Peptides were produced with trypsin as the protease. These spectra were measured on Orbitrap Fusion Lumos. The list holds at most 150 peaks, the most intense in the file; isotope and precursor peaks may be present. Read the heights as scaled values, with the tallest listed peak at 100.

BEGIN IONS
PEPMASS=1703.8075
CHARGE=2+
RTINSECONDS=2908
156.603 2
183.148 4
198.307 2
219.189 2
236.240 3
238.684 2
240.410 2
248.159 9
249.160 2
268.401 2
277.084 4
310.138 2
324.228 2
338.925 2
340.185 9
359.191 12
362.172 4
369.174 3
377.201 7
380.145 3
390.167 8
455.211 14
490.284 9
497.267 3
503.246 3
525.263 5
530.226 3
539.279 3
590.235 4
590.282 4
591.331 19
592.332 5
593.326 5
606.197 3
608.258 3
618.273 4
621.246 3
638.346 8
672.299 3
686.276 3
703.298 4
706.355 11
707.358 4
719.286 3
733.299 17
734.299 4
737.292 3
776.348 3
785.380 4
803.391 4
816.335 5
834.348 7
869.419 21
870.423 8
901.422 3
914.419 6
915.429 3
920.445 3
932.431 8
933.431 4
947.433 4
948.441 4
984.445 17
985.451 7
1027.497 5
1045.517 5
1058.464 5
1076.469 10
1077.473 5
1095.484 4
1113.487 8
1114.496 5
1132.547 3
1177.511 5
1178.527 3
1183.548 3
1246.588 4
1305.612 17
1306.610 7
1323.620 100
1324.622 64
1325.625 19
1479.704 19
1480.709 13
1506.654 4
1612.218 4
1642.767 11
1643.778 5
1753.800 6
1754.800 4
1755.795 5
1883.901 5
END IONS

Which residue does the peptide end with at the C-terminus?
It is lysine (K).

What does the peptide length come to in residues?
Residues: 30.

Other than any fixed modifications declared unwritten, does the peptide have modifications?
Yes, it bears oxidation on M8.

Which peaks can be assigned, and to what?
248.159  y2
377.201  y3
490.284  y4
591.331  y5
706.355  y6
869.419  y7
984.445  y8
1113.487  y9
1323.620  y11
1479.704  y13
1642.767  y14
1883.901  y16
803.391  b8
932.431  b9
1045.517  b10
1132.547  b11
1246.588  b12
359.191  y3-H2O
1095.484  y9-H2O
1305.612  y11-H2O
1753.800  y15-NH3
525.263  b6-H2O
638.346  b7-H2O
785.380  b8-H2O
914.419  b9-H2O
1027.497  b10-H2O
1506.654  b14-NH3
277.084  internal M[Oxidation]E
340.185  internal PLE
362.172  internal TLM[Oxidation]
380.145  internal YDT
390.167  internal LM[Oxidation]E
455.211  internal PLED
503.246  internal LM[Oxidation]EL
618.273  internal PLEDY
733.299  internal PLEDYD
249.160  y2 13C
592.332  y5 13C
707.358  y6 13C
734.299  internal PLEDYD 13C
870.423  y7 13C
915.429  b9-H2O 13C
933.431  b9 13C
985.451  y8 13C
1114.496  y9 13C
1306.610  y11-H2O 13C
1324.622  y11 13C
1325.625  y11 13C2
1480.709  y13 13C
1643.778  y14 13C
1754.800  y15-NH3 13C
1755.795  y15-NH3 13C2

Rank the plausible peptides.
- LGVDGTLM[Oxidation]ELSNNYLQYGVPLEDYDTLETK	0.99

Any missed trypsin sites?
No, none.

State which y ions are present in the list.
y2, y3, y4, y5, y6, y7, y8, y9, y11, y13, y14 and y16.